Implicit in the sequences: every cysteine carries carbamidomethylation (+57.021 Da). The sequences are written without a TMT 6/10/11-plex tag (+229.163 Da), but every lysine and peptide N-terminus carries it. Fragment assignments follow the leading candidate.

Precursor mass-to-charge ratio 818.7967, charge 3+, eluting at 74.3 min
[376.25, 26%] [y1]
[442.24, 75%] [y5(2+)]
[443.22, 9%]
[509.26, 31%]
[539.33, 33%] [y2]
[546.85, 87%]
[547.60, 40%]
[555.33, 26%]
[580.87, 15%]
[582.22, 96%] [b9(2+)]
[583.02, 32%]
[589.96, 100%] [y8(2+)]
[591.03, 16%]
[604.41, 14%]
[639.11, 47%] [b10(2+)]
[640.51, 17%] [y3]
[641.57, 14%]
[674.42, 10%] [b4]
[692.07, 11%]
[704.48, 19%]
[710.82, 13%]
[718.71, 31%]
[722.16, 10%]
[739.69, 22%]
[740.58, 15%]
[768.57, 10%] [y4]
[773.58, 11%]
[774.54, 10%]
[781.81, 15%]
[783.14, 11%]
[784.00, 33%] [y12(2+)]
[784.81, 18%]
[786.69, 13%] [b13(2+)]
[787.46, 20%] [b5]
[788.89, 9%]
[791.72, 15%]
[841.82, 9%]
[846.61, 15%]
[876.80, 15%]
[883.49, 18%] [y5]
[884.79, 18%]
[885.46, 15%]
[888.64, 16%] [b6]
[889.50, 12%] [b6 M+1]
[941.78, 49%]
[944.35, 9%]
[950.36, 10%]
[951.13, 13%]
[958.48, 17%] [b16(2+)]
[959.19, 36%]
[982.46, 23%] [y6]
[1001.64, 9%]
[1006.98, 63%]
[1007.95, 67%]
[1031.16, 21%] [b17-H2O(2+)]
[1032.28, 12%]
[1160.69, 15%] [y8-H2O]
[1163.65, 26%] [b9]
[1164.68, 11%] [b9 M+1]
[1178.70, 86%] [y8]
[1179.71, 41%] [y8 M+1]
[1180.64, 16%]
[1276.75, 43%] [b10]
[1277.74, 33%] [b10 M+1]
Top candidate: MLEALTFGAIPVVDQTYK
Estimated confidence: very strong
Alternative assignments: none
Formula: C108[13C]8H186N22[15N]2O31S | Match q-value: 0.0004 | From protein: RXYLT1 C-terminal domain-containing protein (PCAL00307_LOCUS12940, A0A6S8VEQ8) | Protein positions: 406-423 | Precursor neutral mass: 2453.368 Da

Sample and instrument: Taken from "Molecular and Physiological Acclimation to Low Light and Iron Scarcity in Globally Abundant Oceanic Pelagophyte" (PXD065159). Source species: Pelagomonas calceolata. The study examines how the marine pelagophyte Pelagomonas calceolata acclimates to combined iron and light limitation. Cultures grown at high or low light and iron replete, deplete, or iron-resupplied were sampled at day and night for TMT-labelled proteomics, pooled into five TMT 10-plex sets with internal reference channels and fractionated by high-pH chromatography. Experimental condition: strain: CCMP1756; material: cells; medium: Aquil synthetic seawater; mixed conditions: iron replete, deplete and resupply at high and low light, day and night, plus pooled reference; fraction: 9. The peptides come from proteins digested with trypsin. The mass spectrometer used was LTQ Orbitrap Velos, with CID as the fragmentation method. Fragment masses are of low resolution, good to about 0.5 m/z.